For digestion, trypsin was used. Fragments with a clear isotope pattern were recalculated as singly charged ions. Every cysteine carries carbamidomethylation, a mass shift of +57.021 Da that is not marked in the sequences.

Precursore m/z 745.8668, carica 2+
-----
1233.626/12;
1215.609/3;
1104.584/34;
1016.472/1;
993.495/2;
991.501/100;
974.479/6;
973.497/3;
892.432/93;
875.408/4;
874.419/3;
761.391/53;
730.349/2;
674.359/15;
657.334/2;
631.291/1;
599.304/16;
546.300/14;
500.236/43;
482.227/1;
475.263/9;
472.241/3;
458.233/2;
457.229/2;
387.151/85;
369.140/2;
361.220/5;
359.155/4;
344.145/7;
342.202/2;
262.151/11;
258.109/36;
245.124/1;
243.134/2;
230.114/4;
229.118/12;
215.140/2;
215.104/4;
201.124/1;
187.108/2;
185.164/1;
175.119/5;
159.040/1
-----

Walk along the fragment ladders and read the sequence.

With a charge of 2+, the precursor at m/z 745.8668 amounts to 1489.719 Da as a neutral molecule.

y ladder, starting at 19.018 for water plus a proton, read from the C-terminus:
y1 175.119: +156.101 = R
y2 262.151: +87.032 = S
y3 361.220: +99.069 = V
y4 475.263: +114.043 = N
y5 546.300: +71.037 = A
y6 674.359: +128.059 = Q
y7 761.391: +87.032 = S
y8 892.432: +131.041 = M
y9 991.501: +99.069 = V
y10 1104.584: +113.083 = L/I
y11 1233.626: +129.042 = E
Interval from the last y ion to the full peptide (MH+): 257.10 = a mass that would fit A + W, or C(+57.02) + P, or E + Q

b series, read from the N-terminus, starting from a proton (1.007):
b1 159.040: +158.033 = D with the terminal +43.01
b2 258.109: +99.069 = V
b3 387.151: +129.042 = E
b4 500.236: +113.085 = L/I
b5 599.304: +99.068 = V
b6 730.349: +131.045 = M
b 1016.472: +286.123 = a stretch that the mass alone does not identify

Answer: the peptide is (+43.01)-DVEIVMSQANVSR, with calculated mass 1489.719 Da. The steps do not tell L from I, so the letters chosen there are not shown by the ladders.

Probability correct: 0.85
Fragment assignments: 159.040 is b1; 175.119 is y1; 187.108 is VS internal; 201.124 is VE-CO internal; 215.140 is EI-CO internal; 229.118 is VE internal; 230.114 is a2; 243.134 is EI internal; 245.124 is y2-NH3; 258.109 is b2; 262.151 is y2; 342.202 is VEI internal; 359.155 is a3; 361.220 is y3; 369.140 is b3-H2O; 387.151 is b3; 458.233 is y4-NH3; 472.241 is a4; 475.263 is y4; 482.227 is b4-H2O; 500.236 is b4; 546.300 is y5; 599.304 is b5; 657.334 is y6-NH3; 674.359 is y6; 730.349 is b6; 761.391 is y7; 874.419 is y8-H2O; 875.408 is y8-NH3; 892.432 is y8; 973.497 is y9-H2O; 974.479 is y9-NH3; 991.501 is y9; 1016.472 is b9; 1104.584 is y10; 1215.609 is y11-H2O; 1233.626 is y11